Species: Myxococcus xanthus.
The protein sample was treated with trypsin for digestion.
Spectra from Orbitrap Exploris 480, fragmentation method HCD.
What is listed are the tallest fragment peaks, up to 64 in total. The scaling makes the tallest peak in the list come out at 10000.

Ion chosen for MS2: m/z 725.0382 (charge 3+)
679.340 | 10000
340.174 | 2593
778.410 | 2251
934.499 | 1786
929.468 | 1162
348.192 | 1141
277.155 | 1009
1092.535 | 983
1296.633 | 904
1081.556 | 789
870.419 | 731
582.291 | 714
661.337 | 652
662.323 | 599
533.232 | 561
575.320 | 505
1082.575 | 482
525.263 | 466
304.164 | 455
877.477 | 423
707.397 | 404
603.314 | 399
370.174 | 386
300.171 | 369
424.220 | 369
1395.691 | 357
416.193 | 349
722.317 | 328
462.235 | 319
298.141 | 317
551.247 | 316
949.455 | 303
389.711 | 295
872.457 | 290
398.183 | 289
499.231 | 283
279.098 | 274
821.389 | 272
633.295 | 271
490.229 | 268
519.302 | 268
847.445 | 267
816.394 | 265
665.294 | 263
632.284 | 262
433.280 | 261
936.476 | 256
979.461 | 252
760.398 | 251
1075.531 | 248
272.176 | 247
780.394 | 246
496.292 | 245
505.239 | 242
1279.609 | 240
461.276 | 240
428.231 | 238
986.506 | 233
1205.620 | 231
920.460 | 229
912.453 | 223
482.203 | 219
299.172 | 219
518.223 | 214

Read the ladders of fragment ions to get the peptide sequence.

The precursor's neutral mass is 2172.093 Da, given m/z 725.0382 and charge 3+.

For the y series, read from the C-terminus and start from water plus a proton (19.018):
y(n) 424.220: +405.202 = a gap of unknown composition
y(n) 525.263: +101.043 = T
y(n) 582.291: +57.028 = G
y(n) 679.340: +97.049 = P
y(n) 778.410: +99.070 = V
y(n) 877.477: +99.067 = V
y(n) 934.499: +57.022 = G
y(n) 1081.556: +147.057 = F
The last y ion falls 1091.54 short of MH+, which corresponds to a gap of unknown composition

b ladder as read from the N-terminus, with a proton (1.007) as the base:
b2 277.155: +276.148 = maybe L/I + Y; order not shown
b3 348.192: +71.037 = A
b4 461.276: +113.084 = L/I
b5 575.320: +114.044 = N
b(n) 872.457: +297.137 = a gap of unknown composition
b(n) 929.468: +57.011 = G
b(n) 1092.535: +163.067 = Y
b(n) 1296.633: +204.098 = maybe F + G; order not shown
b(n) 1395.691: +99.058 = V

That gives <276.148>ALN<297.137>GYFGVVPGT<405.202>; these steps do not settle the rest. Read L as L or I.

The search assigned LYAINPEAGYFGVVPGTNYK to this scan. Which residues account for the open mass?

- LY: calculated 276.147, observed 276.148
- PEA: calculated 297.132, observed 297.137
- NYK: calculated 405.201, observed 405.202
Calculated mass 2172.089 Da; observed 2172.093 Da.

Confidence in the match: firm, 99%
Fragment ions:
277.155,b2
298.141,int PEA
299.172,int AIN
304.164,int FGV
340.174,y6²⁺
348.192,b3
370.174,int PGTN
389.711,y7²⁺
424.220,y3
433.280,a4
461.276,b4
462.235,int YAIN
518.223,int PEAGY
525.263,y4
533.232,int PGTNY
575.320,b5
582.291,y5
661.337,y6-H2O
665.294,int PEAGYF
679.340,y6
760.398,y7-H2O
778.410,y7
872.457,b8
877.477,y8
912.453,b9-NH3
929.468,b9
934.499,y9
1081.556,y10
1092.535,b10
1279.609,b12-NH3
1296.633,b12
1395.691,b13